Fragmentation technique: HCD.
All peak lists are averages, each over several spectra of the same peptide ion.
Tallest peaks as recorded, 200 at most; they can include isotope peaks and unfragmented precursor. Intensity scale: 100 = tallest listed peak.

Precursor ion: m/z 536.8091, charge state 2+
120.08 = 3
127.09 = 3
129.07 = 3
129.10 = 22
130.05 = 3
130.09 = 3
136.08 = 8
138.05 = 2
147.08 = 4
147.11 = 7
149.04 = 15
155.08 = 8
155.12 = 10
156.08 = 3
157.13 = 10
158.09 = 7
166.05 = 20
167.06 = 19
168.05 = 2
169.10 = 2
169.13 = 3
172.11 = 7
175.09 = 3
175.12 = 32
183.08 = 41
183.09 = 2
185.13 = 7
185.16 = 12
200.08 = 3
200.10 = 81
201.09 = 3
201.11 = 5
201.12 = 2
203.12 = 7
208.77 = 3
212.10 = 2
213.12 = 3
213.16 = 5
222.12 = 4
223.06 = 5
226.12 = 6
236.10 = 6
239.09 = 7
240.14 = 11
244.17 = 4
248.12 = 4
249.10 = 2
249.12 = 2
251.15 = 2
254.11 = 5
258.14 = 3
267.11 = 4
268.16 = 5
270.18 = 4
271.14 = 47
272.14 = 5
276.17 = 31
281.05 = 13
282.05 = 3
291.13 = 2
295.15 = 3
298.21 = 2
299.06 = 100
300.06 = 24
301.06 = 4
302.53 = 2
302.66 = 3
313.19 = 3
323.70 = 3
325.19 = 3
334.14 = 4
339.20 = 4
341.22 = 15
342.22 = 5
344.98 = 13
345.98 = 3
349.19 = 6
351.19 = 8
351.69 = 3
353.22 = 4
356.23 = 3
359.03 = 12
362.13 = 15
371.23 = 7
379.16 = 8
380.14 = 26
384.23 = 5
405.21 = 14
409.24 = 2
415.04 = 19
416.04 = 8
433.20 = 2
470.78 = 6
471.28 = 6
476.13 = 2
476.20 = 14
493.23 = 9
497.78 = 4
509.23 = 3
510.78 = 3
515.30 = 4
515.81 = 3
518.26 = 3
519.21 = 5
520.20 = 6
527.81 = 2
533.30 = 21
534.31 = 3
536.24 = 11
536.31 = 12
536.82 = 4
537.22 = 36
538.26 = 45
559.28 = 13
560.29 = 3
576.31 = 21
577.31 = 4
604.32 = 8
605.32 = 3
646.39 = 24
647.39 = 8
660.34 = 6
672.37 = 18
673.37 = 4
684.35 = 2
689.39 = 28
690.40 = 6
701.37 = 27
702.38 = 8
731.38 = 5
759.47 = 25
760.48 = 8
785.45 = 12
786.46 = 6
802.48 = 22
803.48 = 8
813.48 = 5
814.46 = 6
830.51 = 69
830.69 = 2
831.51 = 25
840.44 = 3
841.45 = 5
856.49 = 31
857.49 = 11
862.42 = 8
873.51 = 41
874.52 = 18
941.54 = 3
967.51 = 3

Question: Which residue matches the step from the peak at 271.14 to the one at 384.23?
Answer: The spacing of 113.09 matches leucine or isoleucine (L/I), whose residue mass is 113.08.

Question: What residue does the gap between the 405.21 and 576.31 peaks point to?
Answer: The separation is 171.10, consistent with lysine (K) with carbamylation at residue mass 171.10.

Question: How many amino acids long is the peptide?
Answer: 9 amino acid residues.

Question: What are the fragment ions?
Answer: 200.10 [b2], 271.14 [b3], 183.08 [b2-NH3], 873.51 [y7], 175.12 [y1], 856.49 [y7-NH3], 276.17 [y2], 689.39 [y5], 802.48 [y6], 576.31 [y4], 874.52 [y7 isotope], 672.37 [y5-NH3], 405.21 [y3], 559.28 [y4-NH3], 785.45 [y6-NH3], 857.49 [y7-NH3 isotope], 803.48 [y6 isotope], 172.11 [a2], 158.09 [y1-NH3], 786.46 [y6-NH3 isotope], 690.40 [y5 isotope], 254.11 [b3-NH3], 384.23 [b4], 272.14 [b3 isotope], 201.11 [b2 isotope], 536.82 [precursor^2], 673.37 [y5-NH3 isotope], 577.31 [y4 isotope], 560.29 [y4-NH3 isotope], 313.19 [int(QAL)], 356.23 [a4], 298.21 [int(ALL)], 527.81 [precursor-H2O^2]

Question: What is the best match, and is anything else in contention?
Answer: AQALLK[Carbamyl]ETR (confidence 0.99)

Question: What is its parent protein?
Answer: Uncharacterized protein YgaM (ygaM, P0ADQ7), residues 50 to 58.

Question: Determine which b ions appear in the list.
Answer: b2, b3 and b4.

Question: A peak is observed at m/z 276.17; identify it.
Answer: m/z 276.17: y2, the last 2 residues (TR), charge 1+.